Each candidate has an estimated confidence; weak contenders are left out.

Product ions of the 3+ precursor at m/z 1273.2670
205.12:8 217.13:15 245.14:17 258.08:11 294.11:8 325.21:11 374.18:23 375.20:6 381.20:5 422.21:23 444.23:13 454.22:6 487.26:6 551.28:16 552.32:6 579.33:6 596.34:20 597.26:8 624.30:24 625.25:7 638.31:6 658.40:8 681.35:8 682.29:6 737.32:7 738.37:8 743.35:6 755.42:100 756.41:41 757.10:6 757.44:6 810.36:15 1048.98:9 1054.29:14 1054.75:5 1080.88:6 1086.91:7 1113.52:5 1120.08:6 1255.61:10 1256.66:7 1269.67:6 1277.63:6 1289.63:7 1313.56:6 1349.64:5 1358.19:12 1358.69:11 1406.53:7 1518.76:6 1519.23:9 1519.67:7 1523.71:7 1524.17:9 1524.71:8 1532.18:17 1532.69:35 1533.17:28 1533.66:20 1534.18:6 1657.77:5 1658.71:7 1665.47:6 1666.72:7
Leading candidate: LMELHGEGSSSGKATGDETGAKVERADGYEPPVQESV
Reliability: fairly high
Elemental formula: C159H253N45O62S | Calculated mass: 3816.7748 Da | Precursor mass error: +1.1 ppm | Intensity explained: 54% | Protein's organism: Homo sapiens | Precursor neutral mass: 3816.779 Da
Peak assignments: 205.12 [y2]; 658.40 [y6]; 755.42 [y7]; 1666.72 [y33++]; 245.14 [b2]; 374.18 [b3]; 487.26 [b4]; 624.30 [b5]; 681.35 [b6]; 810.36 [b7]; 1313.56 [b13]; 743.35 [b15++]; 1532.69 [b30++]; 1054.29 [b31+++]; 444.23 [y4-H2O]; 737.32 [y7-H2O]; 738.37 [y7-NH3]; 1524.71 [b16-H2O]; 1255.61 [b25-H2O++]; 217.13 [a2]; 596.34 [a5 or b18+++]; 375.20 [b3 13C]; 625.25 [b5 13C]; 756.41 [y7 13C]

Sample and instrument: The sample was obtained from Homo sapiens. Experimental condition: strain: HEK293A; material: cells; genotype: co-transfected NTD-RRP1B and CTD-PP1g split TurboID; treatment: biotin labeling; time: 4 h biotin labeling; extract: streptavidin affinity purification, on-bead digestion. The digesting enzyme was trypsin. Fragment spectra were generated by HCD and measured on LTQ Orbitrap. MS2 resolution: low (0.5 m/z tolerance).